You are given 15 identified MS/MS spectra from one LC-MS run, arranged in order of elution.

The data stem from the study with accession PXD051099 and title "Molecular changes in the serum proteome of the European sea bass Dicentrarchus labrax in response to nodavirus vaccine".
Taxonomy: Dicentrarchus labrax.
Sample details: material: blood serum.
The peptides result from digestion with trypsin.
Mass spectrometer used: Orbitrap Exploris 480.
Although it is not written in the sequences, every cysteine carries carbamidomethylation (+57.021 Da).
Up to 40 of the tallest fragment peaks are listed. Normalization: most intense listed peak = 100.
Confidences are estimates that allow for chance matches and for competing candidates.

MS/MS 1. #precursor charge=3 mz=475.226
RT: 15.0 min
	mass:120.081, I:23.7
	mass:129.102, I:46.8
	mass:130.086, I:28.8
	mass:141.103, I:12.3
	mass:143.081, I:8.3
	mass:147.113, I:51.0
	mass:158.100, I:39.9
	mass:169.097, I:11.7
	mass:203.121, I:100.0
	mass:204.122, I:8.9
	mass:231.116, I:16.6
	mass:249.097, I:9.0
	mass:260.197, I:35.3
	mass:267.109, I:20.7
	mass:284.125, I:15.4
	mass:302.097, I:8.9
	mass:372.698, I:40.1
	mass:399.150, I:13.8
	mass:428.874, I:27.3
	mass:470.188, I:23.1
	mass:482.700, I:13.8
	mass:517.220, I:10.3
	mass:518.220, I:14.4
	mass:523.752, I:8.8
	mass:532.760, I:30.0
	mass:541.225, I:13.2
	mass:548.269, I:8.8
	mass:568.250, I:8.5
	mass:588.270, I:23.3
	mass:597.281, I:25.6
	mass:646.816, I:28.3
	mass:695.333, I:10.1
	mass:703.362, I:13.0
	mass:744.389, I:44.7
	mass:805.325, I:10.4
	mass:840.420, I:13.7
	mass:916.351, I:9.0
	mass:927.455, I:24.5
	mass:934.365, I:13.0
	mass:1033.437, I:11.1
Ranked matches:
  MVEHSHDQAEIK | 99%
Observed mass: 1422.656 Da
Fragment assignments:
- y_1, 147.113
- y_2, 260.197
- y_6, 703.362
- y_7, 840.420
- y_8, 927.455
- y_9^2, 532.760
- y_10^2, 597.281
- y_11^2, 646.816
- b_2, 231.116
- b_8^2, 482.700
- b_9^2, 518.220
- y_1-H2O, 129.102
- y_1-NH3, 130.086
- y_9-H2O^2, 523.752
- y_10-H2O^2, 588.270
- a_2, 203.121
- int. EH-H2O, 249.097
- int. EH, 267.109
- a_2 13C, 204.122

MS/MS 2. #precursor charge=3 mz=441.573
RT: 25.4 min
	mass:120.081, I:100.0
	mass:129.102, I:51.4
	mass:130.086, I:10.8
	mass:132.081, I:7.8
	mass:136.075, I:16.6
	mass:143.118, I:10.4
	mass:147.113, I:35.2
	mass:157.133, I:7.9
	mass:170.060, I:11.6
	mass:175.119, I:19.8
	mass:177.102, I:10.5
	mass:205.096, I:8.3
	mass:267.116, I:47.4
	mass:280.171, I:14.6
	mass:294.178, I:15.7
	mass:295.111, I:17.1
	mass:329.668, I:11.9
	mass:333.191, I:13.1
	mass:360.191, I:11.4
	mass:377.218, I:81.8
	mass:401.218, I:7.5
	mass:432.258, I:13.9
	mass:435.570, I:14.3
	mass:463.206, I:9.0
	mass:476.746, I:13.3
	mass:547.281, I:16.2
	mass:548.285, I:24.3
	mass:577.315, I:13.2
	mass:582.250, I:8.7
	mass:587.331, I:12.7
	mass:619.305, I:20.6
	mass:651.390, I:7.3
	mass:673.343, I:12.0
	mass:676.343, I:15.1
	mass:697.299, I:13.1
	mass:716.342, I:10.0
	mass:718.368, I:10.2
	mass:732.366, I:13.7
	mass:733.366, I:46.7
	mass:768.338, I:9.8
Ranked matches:
  ELKPHVDELSR | 90%
Observed mass: 1321.697 Da
Fragment assignments:
- y_1, 175.119
- y_5, 619.305
- y_6, 718.368
- y_8^2, 476.746
- b_5-H2O, 587.331
- b_7-H2O^2, 401.218
- precursor-H2O^3, 435.570

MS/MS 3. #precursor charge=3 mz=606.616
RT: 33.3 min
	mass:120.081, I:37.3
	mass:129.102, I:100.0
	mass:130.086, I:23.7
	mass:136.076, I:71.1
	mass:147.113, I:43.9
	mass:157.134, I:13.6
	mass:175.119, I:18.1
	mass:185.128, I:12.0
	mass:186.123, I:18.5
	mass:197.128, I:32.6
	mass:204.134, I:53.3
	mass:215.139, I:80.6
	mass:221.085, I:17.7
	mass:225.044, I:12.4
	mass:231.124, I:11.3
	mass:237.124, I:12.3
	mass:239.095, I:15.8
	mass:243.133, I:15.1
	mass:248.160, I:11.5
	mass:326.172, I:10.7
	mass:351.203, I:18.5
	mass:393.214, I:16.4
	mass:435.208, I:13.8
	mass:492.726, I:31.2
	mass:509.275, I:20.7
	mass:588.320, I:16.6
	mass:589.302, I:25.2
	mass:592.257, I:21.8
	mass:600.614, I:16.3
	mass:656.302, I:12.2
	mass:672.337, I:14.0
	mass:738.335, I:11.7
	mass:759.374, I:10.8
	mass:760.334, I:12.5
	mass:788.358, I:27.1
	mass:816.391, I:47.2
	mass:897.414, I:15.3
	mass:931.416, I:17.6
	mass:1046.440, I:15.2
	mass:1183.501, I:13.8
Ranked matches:
  ELTYKHDDGSYSAFGK | 99%
Observed mass: 1816.826 Da
Fragment assignments:
- y_1, 147.113
- y_2, 204.134
- y_3, 351.203
- y_5, 509.275
- y_6, 672.337
- y_7, 759.374
- y_8, 816.391
- y_9, 931.416
- y_10, 1046.440
- y_11, 1183.501
- y_11^2, 592.257
- y_12^2, 656.302
- y_14^2, 788.358
- b_2, 243.133
- y_1-H2O, 129.102
- y_1-NH3, 130.086
- y_2-H2O, 186.123
- b_3-H2O, 326.172
- b_7-H2O^2, 435.208
- b_8-H2O^2, 492.726
- a_2, 215.139
- precursor-H2O^3, 600.614
- int. TYK, 393.214
- imm(F), 120.081
- imm(Y), 136.076

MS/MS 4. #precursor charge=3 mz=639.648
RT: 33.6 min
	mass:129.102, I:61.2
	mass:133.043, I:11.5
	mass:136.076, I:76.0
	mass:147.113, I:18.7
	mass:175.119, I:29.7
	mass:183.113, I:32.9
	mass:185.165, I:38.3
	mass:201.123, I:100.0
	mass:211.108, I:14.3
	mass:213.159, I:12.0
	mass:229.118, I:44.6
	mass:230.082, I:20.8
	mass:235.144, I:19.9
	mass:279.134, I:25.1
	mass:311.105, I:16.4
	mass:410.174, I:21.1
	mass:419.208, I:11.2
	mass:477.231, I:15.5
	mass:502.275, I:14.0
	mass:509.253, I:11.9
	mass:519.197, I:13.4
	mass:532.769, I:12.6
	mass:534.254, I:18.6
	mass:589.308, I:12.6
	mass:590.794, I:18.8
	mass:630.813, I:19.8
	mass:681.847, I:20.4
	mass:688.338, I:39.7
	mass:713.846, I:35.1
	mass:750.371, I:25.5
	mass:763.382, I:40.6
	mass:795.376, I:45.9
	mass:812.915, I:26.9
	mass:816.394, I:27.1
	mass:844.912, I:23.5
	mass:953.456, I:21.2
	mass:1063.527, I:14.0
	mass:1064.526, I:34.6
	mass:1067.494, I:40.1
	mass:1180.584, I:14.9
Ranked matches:
  EVVYM(+15.99)VINHQGEQAQR | 99%
Observed mass: 1915.922 Da
Fragment assignments:
- y_1, 175.119
- y_4, 502.275
- y_6, 688.338
- y_7, 816.394
- y_8, 953.456
- y_8^2, 477.231
- y_9, 1067.494
- y_9^2, 534.254
- y_10, 1180.584
- y_10^2, 590.794
- y_12^2, 713.846
- y_13^2, 795.376
- y_14^2, 844.912
- b_2, 229.118
- y_12-CH4SO^2, 681.847
- y_13-CH4SO^2, 763.382
- y_14-CH4SO^2, 812.915
- b_2-H2O, 211.108
- a_2, 201.123
- int. VI-CO, 185.165
- int. VI, 213.159
- int. YM(+15.99), 311.105
- int. VYM(+15.99), 410.174
- imm(Y), 136.076

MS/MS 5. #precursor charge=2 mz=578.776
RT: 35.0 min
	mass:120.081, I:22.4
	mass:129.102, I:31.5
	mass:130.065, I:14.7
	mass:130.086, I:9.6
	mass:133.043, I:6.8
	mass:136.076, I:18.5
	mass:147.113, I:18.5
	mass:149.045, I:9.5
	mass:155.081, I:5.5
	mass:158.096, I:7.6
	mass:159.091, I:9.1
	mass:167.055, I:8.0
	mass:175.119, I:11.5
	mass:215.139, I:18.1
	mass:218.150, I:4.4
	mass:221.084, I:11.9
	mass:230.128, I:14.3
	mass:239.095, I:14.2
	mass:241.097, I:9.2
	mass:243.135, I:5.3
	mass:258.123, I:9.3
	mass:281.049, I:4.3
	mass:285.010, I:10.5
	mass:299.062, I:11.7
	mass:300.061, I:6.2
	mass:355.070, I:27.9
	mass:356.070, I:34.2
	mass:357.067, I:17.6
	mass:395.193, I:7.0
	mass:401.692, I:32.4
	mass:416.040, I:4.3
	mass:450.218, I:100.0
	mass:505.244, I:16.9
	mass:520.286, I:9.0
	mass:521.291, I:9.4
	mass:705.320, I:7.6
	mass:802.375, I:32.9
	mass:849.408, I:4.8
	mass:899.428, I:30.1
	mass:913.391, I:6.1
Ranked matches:
  WAPPAEPTCK | 99%
Observed mass: 1155.537 Da
Fragment assignments:
- y_1, 147.113
- y_4, 505.244
- y_6, 705.320
- y_7, 802.375
- y_7^2, 401.692
- y_8, 899.428
- y_8^2, 450.218
- b_2, 258.123
- y_1-H2O, 129.102
- y_1-NH3, 130.086
- a_2, 230.128
- int. PPAE, 395.193
- imm(C(cam)), 133.043
- imm(W), 159.091

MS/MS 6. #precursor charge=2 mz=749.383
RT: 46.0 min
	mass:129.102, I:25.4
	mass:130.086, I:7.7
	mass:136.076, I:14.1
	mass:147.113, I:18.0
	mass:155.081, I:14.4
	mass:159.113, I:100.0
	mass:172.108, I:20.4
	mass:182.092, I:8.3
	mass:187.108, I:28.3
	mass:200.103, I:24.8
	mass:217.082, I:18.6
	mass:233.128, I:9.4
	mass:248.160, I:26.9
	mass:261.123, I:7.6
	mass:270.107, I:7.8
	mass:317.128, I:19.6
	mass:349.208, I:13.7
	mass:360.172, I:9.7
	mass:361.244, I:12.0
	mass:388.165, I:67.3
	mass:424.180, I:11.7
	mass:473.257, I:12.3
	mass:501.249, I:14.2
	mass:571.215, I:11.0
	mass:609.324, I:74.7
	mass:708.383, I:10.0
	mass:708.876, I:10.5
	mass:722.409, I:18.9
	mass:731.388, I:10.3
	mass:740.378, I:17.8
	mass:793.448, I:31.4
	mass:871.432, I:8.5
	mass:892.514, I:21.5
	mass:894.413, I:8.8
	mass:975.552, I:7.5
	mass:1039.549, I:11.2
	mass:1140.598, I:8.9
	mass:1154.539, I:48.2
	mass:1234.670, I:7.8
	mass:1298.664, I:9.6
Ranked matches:
  QASATM(+15.99)VALPYTTK | 99%
Observed mass: 1496.751 Da
Fragment assignments:
- y_1, 147.113
- y_2, 248.160
- y_3, 349.208
- y_5, 609.324
- y_6, 722.409
- y_7, 793.448
- y_8, 892.514
- y_9, 1039.549
- y_10, 1140.598
- y_12, 1298.664
- b_2, 200.103
- y_1-H2O, 129.102
- y_1-NH3, 130.086
- y_9-CH4SO, 975.552
- y_12-CH4SO, 1234.670
- b_2-H2O, 182.092
- b_3-NH3, 270.107
- b_9-H2O, 871.432
- a_2, 172.108
- precursor-H2O^2, 740.378
- int. PY-CO, 233.128
- int. PY, 261.123
- imm(Y), 136.076

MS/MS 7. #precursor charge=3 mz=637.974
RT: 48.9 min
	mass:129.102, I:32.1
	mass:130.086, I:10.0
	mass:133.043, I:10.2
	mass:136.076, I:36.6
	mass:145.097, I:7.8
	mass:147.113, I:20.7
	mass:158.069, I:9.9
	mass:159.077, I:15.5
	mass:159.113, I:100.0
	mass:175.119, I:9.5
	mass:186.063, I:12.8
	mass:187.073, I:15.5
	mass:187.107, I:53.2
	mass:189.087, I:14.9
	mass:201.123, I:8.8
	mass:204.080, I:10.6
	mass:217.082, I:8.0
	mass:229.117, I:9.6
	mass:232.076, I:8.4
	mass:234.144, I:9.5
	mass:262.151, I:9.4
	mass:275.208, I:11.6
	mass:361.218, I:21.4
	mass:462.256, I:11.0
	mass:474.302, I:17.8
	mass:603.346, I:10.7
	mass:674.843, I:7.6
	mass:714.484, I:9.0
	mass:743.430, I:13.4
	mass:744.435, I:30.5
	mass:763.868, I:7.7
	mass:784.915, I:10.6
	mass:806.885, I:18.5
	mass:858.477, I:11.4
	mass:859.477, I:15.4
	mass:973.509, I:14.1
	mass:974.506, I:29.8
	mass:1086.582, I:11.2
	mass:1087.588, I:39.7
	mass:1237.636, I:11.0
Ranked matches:
  DAISCQGDSGGSLFLEKK | 90%
Observed mass: 1910.900 Da
Fragment assignments:
- y_1, 147.113
- y_2, 275.208
- y_12, 1237.636
- y_15^2, 806.885
- b_2, 187.073
- y_1-H2O, 129.102
- y_1-NH3, 130.086
- y_13-NH3^2, 674.843
- a_2, 159.077
- imm(C(cam)), 133.043

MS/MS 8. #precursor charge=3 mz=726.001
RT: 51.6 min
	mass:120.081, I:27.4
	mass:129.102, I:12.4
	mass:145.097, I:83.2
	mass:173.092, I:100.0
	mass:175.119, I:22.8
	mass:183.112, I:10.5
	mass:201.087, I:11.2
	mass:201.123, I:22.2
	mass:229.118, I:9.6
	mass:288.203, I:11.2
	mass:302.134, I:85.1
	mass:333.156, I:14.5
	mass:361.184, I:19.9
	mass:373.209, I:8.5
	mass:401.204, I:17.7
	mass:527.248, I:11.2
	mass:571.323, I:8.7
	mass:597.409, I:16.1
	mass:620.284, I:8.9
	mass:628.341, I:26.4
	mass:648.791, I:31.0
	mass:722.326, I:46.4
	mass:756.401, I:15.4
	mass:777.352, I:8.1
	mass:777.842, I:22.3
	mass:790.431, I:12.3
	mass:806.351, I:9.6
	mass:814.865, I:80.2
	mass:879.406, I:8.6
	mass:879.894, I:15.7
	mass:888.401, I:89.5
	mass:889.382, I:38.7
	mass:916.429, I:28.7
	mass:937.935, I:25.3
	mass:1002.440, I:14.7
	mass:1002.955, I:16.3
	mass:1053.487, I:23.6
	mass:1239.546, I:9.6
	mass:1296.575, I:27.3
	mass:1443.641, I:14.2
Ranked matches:
  TAEVFGQFGGEHCQGPIGER | 99%
Observed mass: 2174.981 Da
Fragment assignments:
- y_1, 175.119
- y_3, 361.184
- y_5, 571.323
- y_6, 628.341
- y_7, 756.401
- y_8, 916.429
- y_9, 1053.487
- y_9^2, 527.248
- y_11, 1239.546
- y_11^2, 620.284
- y_12, 1296.575
- y_12^2, 648.791
- y_13, 1443.641
- y_13^2, 722.326
- y_15^2, 814.865
- y_16^2, 888.401
- y_17^2, 937.935
- b_2, 173.092
- b_3, 302.134
- b_4, 401.204
- y_14-H2O^2, 777.352
- y_14-NH3^2, 777.842
- y_15-NH3^2, 806.351
- y_16-NH3^2, 879.894
- a_2, 145.097
- a_4, 373.209
- int. AE, 201.087
- int. EV-CO, 201.123
- int. EV, 229.118
- int. FGQ, 333.156
- imm(F), 120.081

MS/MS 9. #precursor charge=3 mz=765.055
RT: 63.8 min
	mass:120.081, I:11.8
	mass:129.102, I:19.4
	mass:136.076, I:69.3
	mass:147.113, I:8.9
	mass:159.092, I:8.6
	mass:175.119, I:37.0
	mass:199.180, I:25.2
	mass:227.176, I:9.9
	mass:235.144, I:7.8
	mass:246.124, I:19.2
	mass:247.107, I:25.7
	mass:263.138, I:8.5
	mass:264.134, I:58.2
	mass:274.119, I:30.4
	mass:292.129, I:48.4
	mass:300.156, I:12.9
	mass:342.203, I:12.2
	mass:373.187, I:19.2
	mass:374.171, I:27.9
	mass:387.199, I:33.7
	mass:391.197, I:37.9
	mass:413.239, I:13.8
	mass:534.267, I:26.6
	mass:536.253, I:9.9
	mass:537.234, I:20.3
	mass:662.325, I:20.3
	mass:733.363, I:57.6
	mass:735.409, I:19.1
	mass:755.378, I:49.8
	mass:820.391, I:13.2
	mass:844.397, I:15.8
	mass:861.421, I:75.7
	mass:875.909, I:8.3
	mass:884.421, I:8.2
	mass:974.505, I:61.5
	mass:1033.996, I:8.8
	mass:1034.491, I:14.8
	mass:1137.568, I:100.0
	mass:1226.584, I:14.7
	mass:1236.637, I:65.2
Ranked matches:
  ILDALQGNEIGATM(+15.99)DPTKFSR | 90%
Observed mass: 2292.143 Da
Fragment assignments:
- y_1, 175.119
- y_6, 735.409
- y_11, 1226.584
- y_15^2, 820.391
- y_16^2, 884.421
- y_19^2, 1033.996
- b_2, 227.176
- b_3, 342.203
- b_4, 413.239
- y_16-NH3^2, 875.909
- a_2, 199.180
- imm(F), 120.081
- y_19^2 13C, 1034.491
Apparently also in the isolation window: QYVYLQAQFPDR (2+), giving b_2 292.129, y_3 387.199, b_3 391.197, y_4 534.267, y_5 662.325, y_6 733.363, y_7 861.421, y_8 974.505, y_9 1137.568, y_10 1236.637

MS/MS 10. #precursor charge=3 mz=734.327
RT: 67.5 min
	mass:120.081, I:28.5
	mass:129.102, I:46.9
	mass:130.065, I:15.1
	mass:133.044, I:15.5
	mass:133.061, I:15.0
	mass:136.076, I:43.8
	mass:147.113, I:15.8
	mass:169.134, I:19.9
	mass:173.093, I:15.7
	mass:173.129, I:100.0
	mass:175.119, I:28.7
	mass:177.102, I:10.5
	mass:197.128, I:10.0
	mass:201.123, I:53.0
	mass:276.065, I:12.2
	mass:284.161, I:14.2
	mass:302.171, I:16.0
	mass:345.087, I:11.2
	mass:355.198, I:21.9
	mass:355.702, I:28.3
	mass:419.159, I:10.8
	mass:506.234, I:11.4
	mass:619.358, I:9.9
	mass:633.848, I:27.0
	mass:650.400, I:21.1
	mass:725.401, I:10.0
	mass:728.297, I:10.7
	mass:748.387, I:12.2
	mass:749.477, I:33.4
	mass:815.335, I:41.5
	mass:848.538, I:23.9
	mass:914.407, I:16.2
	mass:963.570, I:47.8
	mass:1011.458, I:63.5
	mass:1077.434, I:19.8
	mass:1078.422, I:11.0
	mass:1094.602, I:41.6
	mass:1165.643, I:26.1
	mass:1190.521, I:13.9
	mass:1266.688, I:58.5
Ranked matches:
  DCCLDGIKDIPVSYTCER | 90%
Observed mass: 2199.959 Da
Fragment assignments:
- y_1, 175.119
- y_5, 728.297
- y_6, 815.335
- y_7, 914.407
- y_8, 1011.458
- y_8^2, 506.234
- b_2, 276.065
- b_9, 1077.434
- b_10, 1190.521
- int. PVS, 284.161
- imm(C(cam)), 133.044
- imm(Y), 136.076

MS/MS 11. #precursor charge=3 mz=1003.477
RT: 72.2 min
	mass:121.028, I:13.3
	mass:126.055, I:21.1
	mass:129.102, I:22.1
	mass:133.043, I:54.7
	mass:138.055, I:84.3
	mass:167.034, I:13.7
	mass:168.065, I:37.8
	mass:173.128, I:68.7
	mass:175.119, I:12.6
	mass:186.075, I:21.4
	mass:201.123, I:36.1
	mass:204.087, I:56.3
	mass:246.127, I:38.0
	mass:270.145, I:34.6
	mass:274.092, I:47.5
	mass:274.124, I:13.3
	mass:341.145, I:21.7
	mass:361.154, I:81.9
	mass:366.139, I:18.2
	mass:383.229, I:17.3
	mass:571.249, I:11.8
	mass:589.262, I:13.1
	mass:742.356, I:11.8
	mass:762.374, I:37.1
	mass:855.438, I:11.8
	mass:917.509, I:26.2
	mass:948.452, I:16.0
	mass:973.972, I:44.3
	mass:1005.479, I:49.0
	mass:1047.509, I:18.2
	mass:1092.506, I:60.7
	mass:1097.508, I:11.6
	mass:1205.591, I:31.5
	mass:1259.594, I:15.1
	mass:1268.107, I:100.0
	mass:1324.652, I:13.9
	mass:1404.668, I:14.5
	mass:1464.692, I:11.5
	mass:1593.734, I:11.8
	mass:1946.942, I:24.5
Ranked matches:
  TVCLPDQTFPAGKECVISGWGATETQR | 98%
Observed mass: 3007.409 Da
Fragment assignments:
- y_1, 175.119
- y_7, 762.374
- y_8, 948.452
- y_9, 1005.479
- y_10, 1092.506
- y_11, 1205.591
- y_13, 1464.692
- y_14, 1593.734
- y_18, 1946.942
- y_18^2, 973.972
- y_19^2, 1047.509
- y_23^2, 1268.107
- y_24^2, 1324.652
- y_25^2, 1404.668
- b_2, 201.123
- b_3, 361.154
- y_23-NH3^2, 1259.594
- a_2, 173.128
- int. CL-CO, 246.127
- int. CL, 274.124
- int. PDQ, 341.145
- int. PDQTF, 589.262
- imm(C(cam)), 133.043

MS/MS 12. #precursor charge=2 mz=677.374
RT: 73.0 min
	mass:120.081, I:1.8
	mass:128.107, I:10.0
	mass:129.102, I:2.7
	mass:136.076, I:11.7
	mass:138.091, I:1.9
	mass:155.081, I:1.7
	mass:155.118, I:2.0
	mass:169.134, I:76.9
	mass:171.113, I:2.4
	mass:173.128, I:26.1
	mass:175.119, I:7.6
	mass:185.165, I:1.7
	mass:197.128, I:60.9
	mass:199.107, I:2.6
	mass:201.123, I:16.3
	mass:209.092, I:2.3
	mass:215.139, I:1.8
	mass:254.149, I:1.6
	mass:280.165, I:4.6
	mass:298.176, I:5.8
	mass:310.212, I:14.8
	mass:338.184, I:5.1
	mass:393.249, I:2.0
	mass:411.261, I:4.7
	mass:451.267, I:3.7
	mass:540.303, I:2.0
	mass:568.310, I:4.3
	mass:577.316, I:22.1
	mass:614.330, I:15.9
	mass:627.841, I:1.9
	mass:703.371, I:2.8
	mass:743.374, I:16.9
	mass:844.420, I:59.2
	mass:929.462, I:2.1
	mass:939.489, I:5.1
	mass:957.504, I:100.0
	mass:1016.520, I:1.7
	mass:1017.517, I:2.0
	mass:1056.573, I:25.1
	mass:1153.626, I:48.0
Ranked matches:
  VTPVLTEYLYR | 99%
Observed mass: 1352.733 Da
Fragment assignments:
- y_1, 175.119
- y_2, 338.184
- y_3, 451.267
- y_4, 614.330
- y_5, 743.374
- y_6, 844.420
- y_7, 957.504
- y_8, 1056.573
- y_9, 1153.626
- y_9^2, 577.316
- y_10^2, 627.841
- b_2, 201.123
- b_3, 298.176
- y_7-H2O, 939.489
- y_9-H2O^2, 568.310
- b_3-H2O, 280.165
- a_2, 173.128
- int. PV-CO, 169.134
- int. TP-CO, 171.113
- int. PV, 197.128
- int. TP, 199.107
- int. LT, 215.139
- int. PVL, 310.212
- int. TPVL, 411.261
- int. PVLTE, 540.303
- int. PVLTEY, 703.371
- imm(Y), 136.076

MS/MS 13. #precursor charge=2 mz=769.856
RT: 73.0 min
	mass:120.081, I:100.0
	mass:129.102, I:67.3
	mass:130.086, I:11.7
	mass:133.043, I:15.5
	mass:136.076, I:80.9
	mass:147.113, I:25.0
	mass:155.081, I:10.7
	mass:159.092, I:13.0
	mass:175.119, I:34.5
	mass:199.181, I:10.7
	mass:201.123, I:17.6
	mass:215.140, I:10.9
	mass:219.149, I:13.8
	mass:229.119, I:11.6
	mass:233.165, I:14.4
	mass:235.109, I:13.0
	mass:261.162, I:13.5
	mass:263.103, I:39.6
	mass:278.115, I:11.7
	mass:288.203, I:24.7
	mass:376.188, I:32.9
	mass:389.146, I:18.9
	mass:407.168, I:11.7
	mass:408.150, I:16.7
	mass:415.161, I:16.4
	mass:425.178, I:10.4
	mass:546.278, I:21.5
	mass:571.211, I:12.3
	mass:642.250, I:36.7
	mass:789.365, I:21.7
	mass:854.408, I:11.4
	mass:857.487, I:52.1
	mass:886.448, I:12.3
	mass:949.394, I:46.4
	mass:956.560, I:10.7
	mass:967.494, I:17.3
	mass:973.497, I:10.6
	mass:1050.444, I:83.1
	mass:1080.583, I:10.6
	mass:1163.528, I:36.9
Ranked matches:
  FDILTCNEGQWR | 99%
Observed mass: 1537.697 Da
Fragment assignments:
- y_1, 175.119
- y_4, 546.278
- y_6, 789.365
- y_7, 949.394
- y_9, 1163.528
- b_2, 263.103
- b_3, 376.188
- a_2, 235.109
- int. DI-CO, 201.123
- int. LT, 215.140
- int. DI, 229.119
- imm(F), 120.081
- imm(C(cam)), 133.043
- imm(W), 159.092

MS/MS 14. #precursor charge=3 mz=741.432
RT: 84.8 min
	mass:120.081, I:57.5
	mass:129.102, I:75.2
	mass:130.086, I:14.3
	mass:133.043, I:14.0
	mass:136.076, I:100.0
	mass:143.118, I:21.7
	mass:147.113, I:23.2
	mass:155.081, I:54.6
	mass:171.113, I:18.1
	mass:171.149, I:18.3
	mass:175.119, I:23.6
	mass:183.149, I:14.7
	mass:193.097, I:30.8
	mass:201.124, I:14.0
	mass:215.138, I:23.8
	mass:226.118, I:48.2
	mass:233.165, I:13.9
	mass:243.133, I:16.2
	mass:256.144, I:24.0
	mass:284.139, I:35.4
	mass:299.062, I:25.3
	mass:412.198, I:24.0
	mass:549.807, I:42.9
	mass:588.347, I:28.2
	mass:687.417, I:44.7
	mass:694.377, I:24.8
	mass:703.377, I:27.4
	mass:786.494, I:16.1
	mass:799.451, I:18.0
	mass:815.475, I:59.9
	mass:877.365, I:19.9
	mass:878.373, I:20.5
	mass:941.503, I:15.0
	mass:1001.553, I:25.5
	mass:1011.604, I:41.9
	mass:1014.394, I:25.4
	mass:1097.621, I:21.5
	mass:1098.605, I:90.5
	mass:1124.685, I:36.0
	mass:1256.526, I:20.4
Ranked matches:
  IFGGLKVAPGAIPWQVSVQVR | 90%
Observed mass: 2221.274 Da
Fragment assignments:
- y_1, 175.119
- y_5, 588.347
- y_6, 687.417
- y_7, 815.475
- y_8, 1001.553
- y_9, 1098.605
- y_9^2, 549.807
- b_8, 786.494
- b_11, 1011.604
- b_12, 1124.685
- a_2, 233.165
- int. APG, 226.118
- int. PWQ, 412.198
- imm(F), 120.081

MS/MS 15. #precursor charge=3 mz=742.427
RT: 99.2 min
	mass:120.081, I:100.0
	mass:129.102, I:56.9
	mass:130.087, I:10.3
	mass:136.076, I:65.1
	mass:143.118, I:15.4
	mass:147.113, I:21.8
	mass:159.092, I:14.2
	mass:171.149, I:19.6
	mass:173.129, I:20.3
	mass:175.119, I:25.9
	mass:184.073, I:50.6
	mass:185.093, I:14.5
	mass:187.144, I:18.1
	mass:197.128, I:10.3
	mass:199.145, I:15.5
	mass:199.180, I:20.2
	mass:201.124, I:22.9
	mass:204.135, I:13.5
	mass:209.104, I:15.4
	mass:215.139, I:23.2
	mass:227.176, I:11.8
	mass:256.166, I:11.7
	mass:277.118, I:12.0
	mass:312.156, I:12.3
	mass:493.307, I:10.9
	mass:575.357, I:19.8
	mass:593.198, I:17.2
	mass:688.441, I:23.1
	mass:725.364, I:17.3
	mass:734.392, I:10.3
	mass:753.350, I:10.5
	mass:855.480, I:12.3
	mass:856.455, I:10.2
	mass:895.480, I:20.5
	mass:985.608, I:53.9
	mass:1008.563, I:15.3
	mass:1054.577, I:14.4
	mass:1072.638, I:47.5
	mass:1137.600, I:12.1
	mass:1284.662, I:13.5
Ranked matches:
  VVGVMGQAIQAVSPSLISSILR | 90%
Observed mass: 2224.259 Da
Fragment assignments:
- y_1, 175.119
- y_5, 575.357
- y_6, 688.441
- y_9, 985.608
- y_9^2, 493.307
- y_10, 1072.638
- b_2, 199.145
- b_3, 256.166
- b_9, 855.480
- b_11, 1054.577
- b_8-NH3, 725.364
- a_2, 171.149